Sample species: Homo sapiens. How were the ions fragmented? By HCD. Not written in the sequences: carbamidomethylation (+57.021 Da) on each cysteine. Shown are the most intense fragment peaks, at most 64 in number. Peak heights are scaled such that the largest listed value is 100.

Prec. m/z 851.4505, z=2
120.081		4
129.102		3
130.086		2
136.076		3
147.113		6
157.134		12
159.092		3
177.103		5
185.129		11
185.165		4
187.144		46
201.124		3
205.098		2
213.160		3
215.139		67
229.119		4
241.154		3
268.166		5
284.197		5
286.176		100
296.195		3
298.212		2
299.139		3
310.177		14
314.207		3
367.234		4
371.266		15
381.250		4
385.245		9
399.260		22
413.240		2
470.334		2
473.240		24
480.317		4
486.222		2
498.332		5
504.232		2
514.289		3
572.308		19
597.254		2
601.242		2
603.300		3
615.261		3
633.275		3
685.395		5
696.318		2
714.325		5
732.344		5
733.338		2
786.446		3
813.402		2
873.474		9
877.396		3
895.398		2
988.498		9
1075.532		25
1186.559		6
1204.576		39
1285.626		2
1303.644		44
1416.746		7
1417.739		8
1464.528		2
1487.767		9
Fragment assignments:
* 129.102 = y1-H2O
* 130.086 = y1-NH3
* 136.076 = imm(Y)
* 147.113 = y1
* 157.134 = int. LA-CO
* 185.129 = int. LA
* 185.165 = int. IV-CO
* 187.144 = a2
* 201.124 = int. VE-CO
* 213.160 = int. IV
* 215.139 = b2
* 229.119 = int. VE
* 268.166 = b3-H2O
* 284.197 = int. AIV
* 286.176 = b3
* 296.195 = int. TIV-H2O
* 298.212 = int. LAI
* 310.177 = y2
* 314.207 = int. TIV
* 371.266 = a4
* 381.250 = b4-H2O
* 399.260 = b4
* 413.240 = int. AIVE
* 470.334 = a5
* 473.240 = y3
* 480.317 = b5-H2O
* 498.332 = b5
* 572.308 = y4
* 685.395 = y5
* 786.446 = y6
* 873.474 = y7
* 988.498 = y8
* 1075.532 = y9
* 1186.559 = y10-H2O
* 1204.576 = y10
* 1285.626 = y11-H2O
* 1303.644 = y11
* 1487.767 = y13
Likeliest peptide: TLAIVESDSTIVYYK (99%)
PTMs: none | Monoisotopic mass: 1700.8873 Da | Precursor mass error: -0.5 ppm | Explained intensity: 86% | Protein: tRNA-splicing endonuclease subunit Sen15 (TSEN15, Q8WW01) | Neutral mass: 1700.886 Da